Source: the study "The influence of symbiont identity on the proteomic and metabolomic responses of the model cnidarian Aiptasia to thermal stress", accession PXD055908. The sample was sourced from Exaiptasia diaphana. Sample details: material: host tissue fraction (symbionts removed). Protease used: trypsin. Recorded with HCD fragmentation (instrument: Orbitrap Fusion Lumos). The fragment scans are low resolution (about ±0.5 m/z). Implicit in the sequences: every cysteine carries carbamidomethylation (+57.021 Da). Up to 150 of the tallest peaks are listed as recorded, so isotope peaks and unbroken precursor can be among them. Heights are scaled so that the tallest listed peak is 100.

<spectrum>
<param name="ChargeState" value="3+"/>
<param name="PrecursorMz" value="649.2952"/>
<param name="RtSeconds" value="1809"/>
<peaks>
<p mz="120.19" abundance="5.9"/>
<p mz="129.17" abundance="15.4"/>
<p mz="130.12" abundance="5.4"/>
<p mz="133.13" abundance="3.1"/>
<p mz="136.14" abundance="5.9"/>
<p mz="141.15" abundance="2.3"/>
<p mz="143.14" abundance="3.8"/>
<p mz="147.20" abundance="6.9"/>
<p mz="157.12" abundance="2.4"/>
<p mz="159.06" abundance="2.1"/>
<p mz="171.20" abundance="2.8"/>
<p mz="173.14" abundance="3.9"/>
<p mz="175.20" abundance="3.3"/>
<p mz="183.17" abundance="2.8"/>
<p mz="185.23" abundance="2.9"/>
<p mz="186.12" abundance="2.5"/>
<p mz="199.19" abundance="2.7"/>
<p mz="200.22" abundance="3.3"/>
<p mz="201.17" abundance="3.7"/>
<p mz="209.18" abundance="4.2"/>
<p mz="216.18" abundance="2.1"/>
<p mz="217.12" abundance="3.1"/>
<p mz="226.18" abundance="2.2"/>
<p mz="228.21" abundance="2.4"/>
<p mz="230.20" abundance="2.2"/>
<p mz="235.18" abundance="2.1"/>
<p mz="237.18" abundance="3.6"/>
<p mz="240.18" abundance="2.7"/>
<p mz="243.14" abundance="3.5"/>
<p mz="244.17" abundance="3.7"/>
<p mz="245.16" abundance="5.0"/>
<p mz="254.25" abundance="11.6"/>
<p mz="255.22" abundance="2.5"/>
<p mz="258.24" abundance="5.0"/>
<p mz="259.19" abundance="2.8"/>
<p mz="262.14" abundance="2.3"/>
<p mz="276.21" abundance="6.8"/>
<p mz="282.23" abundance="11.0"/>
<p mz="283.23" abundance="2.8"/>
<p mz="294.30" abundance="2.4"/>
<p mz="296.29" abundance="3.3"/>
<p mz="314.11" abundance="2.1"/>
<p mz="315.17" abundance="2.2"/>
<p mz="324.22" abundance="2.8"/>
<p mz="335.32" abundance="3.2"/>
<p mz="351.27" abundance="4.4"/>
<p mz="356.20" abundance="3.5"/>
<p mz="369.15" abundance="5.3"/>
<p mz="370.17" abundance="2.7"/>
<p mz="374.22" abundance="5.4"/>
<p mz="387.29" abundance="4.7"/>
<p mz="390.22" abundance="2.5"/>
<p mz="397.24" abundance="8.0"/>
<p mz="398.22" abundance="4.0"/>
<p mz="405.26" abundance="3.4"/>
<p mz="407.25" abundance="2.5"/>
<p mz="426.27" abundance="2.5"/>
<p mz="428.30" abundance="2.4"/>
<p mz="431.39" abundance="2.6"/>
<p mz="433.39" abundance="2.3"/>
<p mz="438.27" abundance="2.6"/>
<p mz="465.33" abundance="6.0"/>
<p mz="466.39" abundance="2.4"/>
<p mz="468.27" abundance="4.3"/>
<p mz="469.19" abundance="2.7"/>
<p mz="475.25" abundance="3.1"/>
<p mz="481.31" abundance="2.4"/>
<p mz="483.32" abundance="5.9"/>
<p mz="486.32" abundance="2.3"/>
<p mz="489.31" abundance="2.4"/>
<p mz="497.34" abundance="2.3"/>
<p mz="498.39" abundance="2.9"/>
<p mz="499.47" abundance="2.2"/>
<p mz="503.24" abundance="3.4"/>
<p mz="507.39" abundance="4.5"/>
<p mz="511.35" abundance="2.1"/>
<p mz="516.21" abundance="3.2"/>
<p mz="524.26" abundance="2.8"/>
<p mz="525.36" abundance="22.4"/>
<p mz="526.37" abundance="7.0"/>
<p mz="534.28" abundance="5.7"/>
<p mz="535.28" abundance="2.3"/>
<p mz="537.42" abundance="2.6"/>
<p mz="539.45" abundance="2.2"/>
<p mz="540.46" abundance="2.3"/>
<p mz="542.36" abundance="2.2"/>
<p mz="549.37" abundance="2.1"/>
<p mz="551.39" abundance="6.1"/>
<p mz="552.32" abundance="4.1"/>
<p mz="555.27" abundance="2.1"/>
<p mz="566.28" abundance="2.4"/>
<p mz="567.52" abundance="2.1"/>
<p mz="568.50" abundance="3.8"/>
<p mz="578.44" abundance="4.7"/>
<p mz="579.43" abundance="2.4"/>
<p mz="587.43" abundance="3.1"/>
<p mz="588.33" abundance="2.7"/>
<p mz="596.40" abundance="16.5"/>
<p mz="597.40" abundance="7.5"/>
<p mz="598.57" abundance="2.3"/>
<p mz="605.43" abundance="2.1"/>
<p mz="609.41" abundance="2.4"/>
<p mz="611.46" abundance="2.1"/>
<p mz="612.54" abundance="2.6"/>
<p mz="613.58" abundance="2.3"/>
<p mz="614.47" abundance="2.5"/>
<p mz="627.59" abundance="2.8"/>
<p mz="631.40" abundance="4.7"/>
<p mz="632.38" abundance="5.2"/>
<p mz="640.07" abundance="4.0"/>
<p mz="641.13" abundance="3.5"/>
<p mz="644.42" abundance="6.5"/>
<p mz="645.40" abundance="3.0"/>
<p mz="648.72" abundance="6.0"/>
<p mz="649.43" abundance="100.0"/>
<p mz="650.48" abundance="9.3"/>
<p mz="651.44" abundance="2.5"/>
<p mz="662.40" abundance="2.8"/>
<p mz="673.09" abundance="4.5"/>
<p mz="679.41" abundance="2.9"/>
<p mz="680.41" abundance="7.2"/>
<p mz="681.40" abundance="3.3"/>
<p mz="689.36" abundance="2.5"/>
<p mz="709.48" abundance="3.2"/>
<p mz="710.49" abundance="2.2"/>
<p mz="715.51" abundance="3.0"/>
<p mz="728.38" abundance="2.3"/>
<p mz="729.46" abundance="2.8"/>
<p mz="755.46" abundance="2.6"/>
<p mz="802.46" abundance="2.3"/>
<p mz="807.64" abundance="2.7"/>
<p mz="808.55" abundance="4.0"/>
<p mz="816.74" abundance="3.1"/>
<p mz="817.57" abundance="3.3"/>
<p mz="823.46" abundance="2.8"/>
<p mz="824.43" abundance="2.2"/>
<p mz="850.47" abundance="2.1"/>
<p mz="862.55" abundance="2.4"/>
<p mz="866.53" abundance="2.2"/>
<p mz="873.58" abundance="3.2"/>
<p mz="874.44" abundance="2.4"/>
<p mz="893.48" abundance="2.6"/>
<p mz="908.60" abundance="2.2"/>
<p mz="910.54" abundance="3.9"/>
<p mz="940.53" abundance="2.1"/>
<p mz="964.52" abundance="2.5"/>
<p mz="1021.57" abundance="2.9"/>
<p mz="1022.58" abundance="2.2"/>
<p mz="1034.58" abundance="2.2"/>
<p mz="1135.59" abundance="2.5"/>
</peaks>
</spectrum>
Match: EAICQHWGNGIESESTK
Estimated confidence: 99%
Mods: only the fixed ones | Molecular formula: C81H124N24O30S | Error: +0.1 ppm | Bonds covered: 11 of 16 | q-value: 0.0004 | Stretches of unproven order: E1-A2, C4-Q5, H6-W7, S13-E14, S15-T16
Labelled peaks: 129.17 (y1-H2O); 147.20 (y1); 159.06 (imm. W); 201.17 (b2); 276.21 (y5++); 314.11 (b3); 335.32 (y3); 397.24 (y7++); 511.35 (y10++); 551.39 (y5); 673.09 (y12++); 680.41 (y6); 681.40 (y6 iso1); 850.47 (y8); 873.58 (y15++); 964.52 (y9); 1021.57 (y10); 1022.58 (y10 iso1)